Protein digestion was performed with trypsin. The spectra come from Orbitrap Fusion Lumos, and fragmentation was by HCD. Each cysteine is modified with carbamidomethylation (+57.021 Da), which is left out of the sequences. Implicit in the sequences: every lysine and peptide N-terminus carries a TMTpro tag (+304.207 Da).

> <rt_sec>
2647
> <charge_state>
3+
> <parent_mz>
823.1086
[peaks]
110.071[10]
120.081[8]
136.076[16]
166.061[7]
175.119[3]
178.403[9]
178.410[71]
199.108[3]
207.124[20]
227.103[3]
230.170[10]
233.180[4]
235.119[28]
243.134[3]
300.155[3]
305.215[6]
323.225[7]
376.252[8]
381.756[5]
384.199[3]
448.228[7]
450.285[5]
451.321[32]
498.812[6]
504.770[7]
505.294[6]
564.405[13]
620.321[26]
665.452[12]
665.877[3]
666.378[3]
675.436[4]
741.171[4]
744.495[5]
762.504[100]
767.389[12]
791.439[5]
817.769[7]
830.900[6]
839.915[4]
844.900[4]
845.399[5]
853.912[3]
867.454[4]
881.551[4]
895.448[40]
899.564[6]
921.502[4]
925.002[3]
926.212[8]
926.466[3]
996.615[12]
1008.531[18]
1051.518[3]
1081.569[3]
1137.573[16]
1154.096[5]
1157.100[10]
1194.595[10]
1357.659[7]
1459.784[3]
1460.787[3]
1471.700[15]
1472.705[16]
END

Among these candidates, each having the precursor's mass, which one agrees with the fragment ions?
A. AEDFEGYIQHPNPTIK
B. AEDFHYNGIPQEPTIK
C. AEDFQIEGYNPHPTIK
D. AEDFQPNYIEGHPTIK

Selected: C, AEDFQIEGYNPHPTIK. Matching b and y ions: 10 for A, 9 for B, 21 for C and 12 for D.

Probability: 0.99
Fragment annotation:
  762.504 y4
  895.448 b5
  451.321 y1
  235.119 internal PH
  620.321 b3
  207.124 internal PH-28
  1008.531 b6
  1137.573 b7
  136.076 imm. Y
  1472.705 b10+i
  1471.700 b10
  564.405 y2
  996.615 y6
  767.389 b4
  665.452 y3
  110.071 imm. H
  1194.595 b8
  120.081 imm. F
  376.252 b1
  1357.659 b9
  305.215 tag ion
  498.812 y6^2
  505.294 b2
  899.564 y5
  845.399 b12-17^2+i
  381.756 y4^2
  450.285 y5^2
  744.495 y4-18
  844.900 b12-17^2
  867.454 a5
  881.551 y5-18
  300.155 internal IEG
  1460.787 y10+i
  666.378 y9^2+i
  199.108 internal PT
  665.877 y9^2
  1459.784 y10
  243.134 internal IE